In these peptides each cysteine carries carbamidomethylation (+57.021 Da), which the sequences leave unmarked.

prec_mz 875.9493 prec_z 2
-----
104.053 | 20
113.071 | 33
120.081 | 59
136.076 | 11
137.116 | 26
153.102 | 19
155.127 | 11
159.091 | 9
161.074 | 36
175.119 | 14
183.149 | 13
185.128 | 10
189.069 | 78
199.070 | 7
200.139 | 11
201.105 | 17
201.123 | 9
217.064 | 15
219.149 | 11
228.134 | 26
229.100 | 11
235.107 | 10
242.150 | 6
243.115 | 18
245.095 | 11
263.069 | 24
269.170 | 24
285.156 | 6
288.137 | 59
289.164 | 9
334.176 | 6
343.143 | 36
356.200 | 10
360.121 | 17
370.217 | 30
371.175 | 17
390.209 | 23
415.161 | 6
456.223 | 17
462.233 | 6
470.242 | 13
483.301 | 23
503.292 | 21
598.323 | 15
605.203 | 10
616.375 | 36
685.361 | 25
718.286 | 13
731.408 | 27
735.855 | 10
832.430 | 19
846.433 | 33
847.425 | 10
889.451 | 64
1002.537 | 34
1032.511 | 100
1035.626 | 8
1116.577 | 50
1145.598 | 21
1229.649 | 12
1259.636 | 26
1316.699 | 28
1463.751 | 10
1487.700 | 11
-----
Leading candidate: GMVFSINLGFSDLTNK[Label:13C(6)15N(2)], confident
Theoretical neutral mass: 1749.8851 Da | Error: -0.6 ppm | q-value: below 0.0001
Marked peaks:
ion	m/z
y1	155.127
y2	269.170
y3	370.217
y4	483.301
y5	598.323
y6	685.361
y7	832.430
y8	889.451
y9	1002.537
y10	1116.577
y11	1229.649
y12	1316.699
y13	1463.751
b2	189.069
b3	288.137
y1-H2O	137.116
a2	161.074
internal IN-CO	200.139
internal SI	201.123
internal IN	228.134
internal FS	235.107
internal NLG	285.156
internal VFS	334.176
internal FSIN	462.233
imm. M	104.053
imm. F	120.081

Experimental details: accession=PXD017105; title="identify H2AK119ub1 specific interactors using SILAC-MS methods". The specimen is from Homo sapiens. Sample details: strain: HEK293T; material: nuclear extract pull-down; extract: mononucleosome pull-down, in-gel digest; bait: H2AK119ub1 mononucleosome and unmodified H2A mononucleosome mixed. The proteins underwent trypsin digestion. Peptides were fragmented with HCD and the spectra were recorded on Q Exactive.